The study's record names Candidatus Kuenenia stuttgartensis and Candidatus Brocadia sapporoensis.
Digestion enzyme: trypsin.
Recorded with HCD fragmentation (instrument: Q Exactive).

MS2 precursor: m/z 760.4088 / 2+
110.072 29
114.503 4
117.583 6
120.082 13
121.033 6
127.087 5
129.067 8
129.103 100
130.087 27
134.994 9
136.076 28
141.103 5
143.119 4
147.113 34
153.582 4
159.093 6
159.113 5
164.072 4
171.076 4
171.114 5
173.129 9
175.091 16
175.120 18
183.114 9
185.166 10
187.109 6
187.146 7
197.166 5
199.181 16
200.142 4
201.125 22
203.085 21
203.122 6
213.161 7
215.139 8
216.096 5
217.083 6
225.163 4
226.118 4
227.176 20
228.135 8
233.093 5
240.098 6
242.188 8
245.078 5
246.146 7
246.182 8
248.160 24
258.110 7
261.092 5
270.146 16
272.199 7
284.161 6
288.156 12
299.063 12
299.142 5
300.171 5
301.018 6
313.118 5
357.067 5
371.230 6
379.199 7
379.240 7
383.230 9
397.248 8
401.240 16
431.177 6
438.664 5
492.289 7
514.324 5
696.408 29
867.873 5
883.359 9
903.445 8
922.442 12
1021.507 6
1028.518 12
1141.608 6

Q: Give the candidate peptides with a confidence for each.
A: {"KLEQVTAEEIMTK": "high"}

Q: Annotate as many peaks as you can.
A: {"129.103": "y1-H2O", "147.113": "y1", "130.087": "y1-NH3", "248.160": "y2", "1028.518": "b9", "922.442": "y8", "242.188": "b2", "379.199": "y3", "492.289": "y4", "371.230": "b3", "1021.507": "y9", "1141.608": "b10", "225.163": "b2-NH3"}

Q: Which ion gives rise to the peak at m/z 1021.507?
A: m/z: 1021.507 | Ion: y9 | Description: the last 9 residues (VTAEEIMTK), charge 1+

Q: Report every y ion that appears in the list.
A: y1, y2, y3, y4, y8 and y9.

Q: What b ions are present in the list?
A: b2, b3, b9 and b10.

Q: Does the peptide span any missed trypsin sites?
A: The enzyme failed to cut after K1, giving a count of 1.